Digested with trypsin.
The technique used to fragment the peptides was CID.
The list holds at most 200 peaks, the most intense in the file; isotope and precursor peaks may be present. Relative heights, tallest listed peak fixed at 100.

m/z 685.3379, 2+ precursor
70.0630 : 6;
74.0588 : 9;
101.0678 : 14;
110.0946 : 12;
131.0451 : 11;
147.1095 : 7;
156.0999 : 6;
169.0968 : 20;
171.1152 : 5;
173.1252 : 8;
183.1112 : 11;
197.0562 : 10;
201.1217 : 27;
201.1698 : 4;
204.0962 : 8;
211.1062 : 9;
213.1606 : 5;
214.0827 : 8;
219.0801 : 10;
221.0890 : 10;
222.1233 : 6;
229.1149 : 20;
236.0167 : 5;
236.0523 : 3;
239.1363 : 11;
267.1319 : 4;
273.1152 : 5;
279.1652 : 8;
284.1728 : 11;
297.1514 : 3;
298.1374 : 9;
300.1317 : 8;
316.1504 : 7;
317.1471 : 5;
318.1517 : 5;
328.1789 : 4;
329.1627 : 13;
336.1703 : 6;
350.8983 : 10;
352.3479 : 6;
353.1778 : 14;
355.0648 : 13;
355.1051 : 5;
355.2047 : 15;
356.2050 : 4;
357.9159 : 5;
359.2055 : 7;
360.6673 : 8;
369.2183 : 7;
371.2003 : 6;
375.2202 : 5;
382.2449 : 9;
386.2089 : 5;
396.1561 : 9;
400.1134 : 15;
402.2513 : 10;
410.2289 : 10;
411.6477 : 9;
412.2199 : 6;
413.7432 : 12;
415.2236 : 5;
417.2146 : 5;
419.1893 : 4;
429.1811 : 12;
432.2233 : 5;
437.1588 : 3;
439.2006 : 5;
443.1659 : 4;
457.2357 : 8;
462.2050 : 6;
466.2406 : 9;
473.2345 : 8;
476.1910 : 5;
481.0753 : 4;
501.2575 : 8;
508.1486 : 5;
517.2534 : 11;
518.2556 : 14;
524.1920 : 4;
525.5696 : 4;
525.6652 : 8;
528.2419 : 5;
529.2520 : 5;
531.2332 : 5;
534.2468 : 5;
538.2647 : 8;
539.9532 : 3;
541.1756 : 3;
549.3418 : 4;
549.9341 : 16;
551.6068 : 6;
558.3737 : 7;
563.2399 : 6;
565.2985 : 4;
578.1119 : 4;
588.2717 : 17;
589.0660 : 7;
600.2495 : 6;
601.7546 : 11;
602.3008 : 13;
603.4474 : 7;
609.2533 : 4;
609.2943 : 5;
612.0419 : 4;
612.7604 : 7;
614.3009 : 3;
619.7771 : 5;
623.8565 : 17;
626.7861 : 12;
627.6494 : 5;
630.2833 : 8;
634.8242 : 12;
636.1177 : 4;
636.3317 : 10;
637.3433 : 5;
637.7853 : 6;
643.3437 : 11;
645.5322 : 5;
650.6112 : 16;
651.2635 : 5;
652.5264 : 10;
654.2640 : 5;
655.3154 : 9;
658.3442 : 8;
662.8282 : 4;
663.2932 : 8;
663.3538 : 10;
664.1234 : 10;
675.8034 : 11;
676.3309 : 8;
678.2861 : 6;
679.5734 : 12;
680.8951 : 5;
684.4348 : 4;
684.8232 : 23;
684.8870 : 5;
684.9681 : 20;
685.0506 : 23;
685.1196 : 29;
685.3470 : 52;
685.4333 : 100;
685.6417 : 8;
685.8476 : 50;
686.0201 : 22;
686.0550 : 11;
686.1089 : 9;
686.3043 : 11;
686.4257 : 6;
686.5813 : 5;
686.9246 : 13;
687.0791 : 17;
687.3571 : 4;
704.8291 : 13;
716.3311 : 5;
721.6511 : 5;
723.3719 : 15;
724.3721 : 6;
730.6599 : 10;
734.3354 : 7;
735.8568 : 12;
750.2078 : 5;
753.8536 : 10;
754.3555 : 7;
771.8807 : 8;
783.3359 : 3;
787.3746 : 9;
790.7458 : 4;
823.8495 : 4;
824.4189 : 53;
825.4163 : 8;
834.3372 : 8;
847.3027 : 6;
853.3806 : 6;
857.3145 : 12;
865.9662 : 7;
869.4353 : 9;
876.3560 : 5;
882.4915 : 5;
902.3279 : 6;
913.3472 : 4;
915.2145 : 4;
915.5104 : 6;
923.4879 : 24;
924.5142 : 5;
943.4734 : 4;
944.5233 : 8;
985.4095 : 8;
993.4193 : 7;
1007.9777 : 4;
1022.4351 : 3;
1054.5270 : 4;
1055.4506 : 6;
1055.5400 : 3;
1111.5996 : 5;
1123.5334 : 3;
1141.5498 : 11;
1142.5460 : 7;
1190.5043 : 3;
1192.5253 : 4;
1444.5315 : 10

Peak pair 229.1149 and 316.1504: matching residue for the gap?
The separation is 87.0355, consistent with serine (S) at residue mass 87.0320.

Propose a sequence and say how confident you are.
EVSMVTSYANLR
Reliability: very likely

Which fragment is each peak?
402.25 y3, 636.33 y5, 723.37 y6, 824.42 y7, 923.49 y8, 1054.53 y9, 1141.55 y10, 229.11 b2, 316.15 b3, 734.34 b7, 353.18 y6-18(2+), 1123.53 y10-18, 211.11 b2-18, 298.14 b3-18, 429.18 b4-18, 528.24 b5-18, 716.33 b7-18, 201.12 a2, 676.33 parent-18(2+), 74.06 imm(T), 724.37 y6+i, 825.42 y7+i, 1142.55 y10+i

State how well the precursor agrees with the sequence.
Calculated m/z 685.3427 implies an error of -6.9 ppm.

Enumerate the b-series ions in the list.
b2, b3 and b7.

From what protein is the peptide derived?
Oligoendopeptidase (pepF, I3R5W6), residues 69 to 80.

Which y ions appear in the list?
y3, y5, y6, y7, y8, y9 and y10.